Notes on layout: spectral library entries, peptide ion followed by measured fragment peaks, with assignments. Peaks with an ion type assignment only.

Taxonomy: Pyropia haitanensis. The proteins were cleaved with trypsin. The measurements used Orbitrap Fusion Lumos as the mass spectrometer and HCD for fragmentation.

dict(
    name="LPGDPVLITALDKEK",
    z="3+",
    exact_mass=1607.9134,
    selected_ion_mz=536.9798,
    mass=[147.112, 183.149, 270.110, 383.195, 402.728, 423.298, 466.230, 499.286, 499.621, 519.272, 579.318, 613.874, 614.362, 632.366, 692.405, 703.399, 748.424, 804.448, 917.533, 1030.612, 1226.717],
    rel=[7, 8, 31, 17, 18, 12, 23, 23, 28, 19, 80, 22, 12, 33, 44, 57, 19, 100, 35, 22, 9],
    annotation=["y1", "a2", "int(PGD)", "b4", "y7++", "int(PVLI)", "int(PGDPV)", "y14+++", "y14+++ isotope", "y4", "b6", "y11++", "y5-H2O", "y5", "b7", "y6", "y14++", "y7", "y8", "y9", "y11"]
)
Estimated probability: 0.99

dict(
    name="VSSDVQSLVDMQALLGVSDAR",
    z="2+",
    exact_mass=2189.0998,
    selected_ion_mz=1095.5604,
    mass=[159.113, 175.118, 187.107, 228.133, 246.156, 290.097, 361.178, 371.161, 389.168, 448.217, 488.235, 604.304, 717.382, 830.473, 901.517, 1029.587, 1160.621, 1275.646, 1374.711, 1487.782, 1574.824, 1684.871, 1702.870],
    rel=[7, 12, 11, 10, 66, 17, 17, 12, 36, 28, 10, 45, 34, 13, 29, 33, 45, 100, 81, 39, 73, 14, 24],
    annotation=["a2", "y1", "b2", "int(VQ)", "y2", "int(SSD)", "y3", "b4-H2O", "b4", "y4", "b5", "y6", "y7", "y8", "y9", "y10", "y11", "y12", "y13", "y14", "y15", "y16-H2O", "y16"]
)
Estimated probability: 0.99

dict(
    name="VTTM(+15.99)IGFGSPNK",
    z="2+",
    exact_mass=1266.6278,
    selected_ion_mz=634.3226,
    mass=[120.081, 129.102, 130.086, 147.113, 173.128, 183.114, 185.092, 201.124, 212.104, 231.078, 249.090, 261.151, 284.162, 358.210, 431.203, 445.240, 449.207, 502.263, 534.269, 649.334, 688.330, 706.356, 819.428, 966.479, 1003.521, 1067.519],
    rel=[4, 12, 7, 16, 22, 9, 8, 16, 11, 7, 27, 7, 17, 49, 13, 12, 12, 23, 11, 17, 8, 100, 72, 27, 24, 34],
    annotation=["Imm-F", "y1-H2O", "y1-NH3", "y1", "a2", "b2-H2O", "int(SP)", "b2", "int(PN)", "int(TM(+15.99)-H2O)", "int(TM(+15.99))", "y2", "b3-H2O", "y3", "b4-H2O", "y4", "b4", "y5", "y10++", "y6", "y7-H2O", "y7", "y8", "y9", "y10-CH4SO", "y10"]
)
Estimated probability: 0.99

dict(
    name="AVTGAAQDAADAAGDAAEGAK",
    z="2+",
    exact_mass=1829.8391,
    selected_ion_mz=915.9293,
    mass=[171.112, 230.114, 275.171, 301.152, 315.132, 404.217, 475.252, 546.294, 718.343, 789.382, 860.417, 975.445, 1046.488, 1117.520, 1232.532, 1343.551, 1431.638],
    rel=[38, 65, 41, 40, 29, 35, 35, 62, 58, 61, 70, 79, 81, 71, 100, 61, 37],
    annotation=["b2", "int(TGA)", "y3", "int(TGAA)", "int(AQD)", "y4", "y5", "y6", "y8", "y9", "y10", "y11", "y12", "y13", "y14", "y15-NH3", "y16"]
)
Estimated probability: 0.99

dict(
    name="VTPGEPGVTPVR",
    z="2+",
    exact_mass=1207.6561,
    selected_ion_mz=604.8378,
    mass=[155.081, 173.127, 175.121, 201.122, 256.130, 284.124, 363.218, 371.235, 472.288, 504.778, 628.377, 725.431, 854.467, 911.493, 1008.547],
    rel=[16, 10, 3, 8, 6, 42, 14, 4, 5, 35, 5, 100, 7, 20, 40],
    annotation=["int(PG)", "a2", "y1", "b2", "int(TPG)", "int(PGE)", "y7++", "y3", "y4", "y10++", "y6", "y7", "y8", "y9", "y10"]
)
Estimated probability: 0.99